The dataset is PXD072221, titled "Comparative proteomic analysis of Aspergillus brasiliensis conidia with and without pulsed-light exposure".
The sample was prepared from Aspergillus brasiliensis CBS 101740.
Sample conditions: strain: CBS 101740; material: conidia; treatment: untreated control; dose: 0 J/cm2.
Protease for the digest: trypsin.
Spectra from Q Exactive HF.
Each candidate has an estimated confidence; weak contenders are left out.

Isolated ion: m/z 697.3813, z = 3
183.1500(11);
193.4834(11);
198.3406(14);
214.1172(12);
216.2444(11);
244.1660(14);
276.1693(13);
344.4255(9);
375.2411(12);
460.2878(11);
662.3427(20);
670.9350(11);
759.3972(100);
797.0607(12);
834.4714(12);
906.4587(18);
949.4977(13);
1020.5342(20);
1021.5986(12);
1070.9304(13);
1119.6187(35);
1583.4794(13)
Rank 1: SKPIPSLALNYFPSDATIR [highly likely]
Modified residues: none
Elemental formula: C96H152N24O28
Calculated mass: 2089.1208 Da
Error: +0.6 ppm
Backbone bonds with an ion: 5 of 18
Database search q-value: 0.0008
Protein match: Signal recognition particle subunit SRP68 (ASPBRDRAFT_40422, A0A1L9UU09)
Organism: Aspergillus brasiliensis
Measured neutral mass: 2089.122 Da
Stretches of unproven order: S1-N10, S14-D15, A16-R19
Interpreted peaks:
y4 460.2878
y6 662.3427
y7 759.3972
y8 906.4587
b18-H2O 2+ 949.4977
b10 1021.5986